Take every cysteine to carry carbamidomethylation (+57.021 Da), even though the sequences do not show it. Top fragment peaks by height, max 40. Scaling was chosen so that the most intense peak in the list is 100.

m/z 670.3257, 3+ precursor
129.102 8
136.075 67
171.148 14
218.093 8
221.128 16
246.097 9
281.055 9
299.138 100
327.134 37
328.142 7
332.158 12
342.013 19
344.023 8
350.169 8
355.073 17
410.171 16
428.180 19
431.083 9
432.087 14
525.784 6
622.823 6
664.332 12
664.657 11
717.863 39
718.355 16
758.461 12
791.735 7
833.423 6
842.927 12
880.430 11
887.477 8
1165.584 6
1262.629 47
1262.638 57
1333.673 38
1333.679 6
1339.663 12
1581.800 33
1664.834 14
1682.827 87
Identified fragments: 758.461 = y6+, 887.477 = y7+ +E, 525.784 = y8++ +Y, 1165.584 = y9+ +D, 1262.638 = y10+ +P, 1333.673 = y11+ +A, 717.863 = y12++ +T, 1581.800 = y13+ +F, 1682.827 = y14+ +T, 327.134 = b2+ +YY, 428.180 = b3+ +T, 622.823 = y10-H2O++, 1664.834 = y14-H2O+, 833.423 = y14-NH3++, 410.171 = b3-H2O+, 299.138 = a2+, 664.332 = p-H2O+++, 664.657 = p-NH3+++, 332.158 = int. TFT-H2O, 350.169 = int. TFT, 136.075 = Y immonium
Sequences that fit:
#1 YYTFTAPDYEENKVIR - 99%
Modifications: none
Precursor mass error: -1.3 ppm
Share of listed intensity explained: 70%
Bond coverage: 9 of 15
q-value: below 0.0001
Precursor neutral mass: 2007.955 Da

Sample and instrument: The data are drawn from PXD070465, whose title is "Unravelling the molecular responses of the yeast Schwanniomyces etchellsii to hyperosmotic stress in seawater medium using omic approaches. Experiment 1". Sample conditions: organism: Schwanniomyces etchellsii; strain: CECT 11406; material: yeast cells. Digested with trypsin. Instrument: TripleTOF 6600+.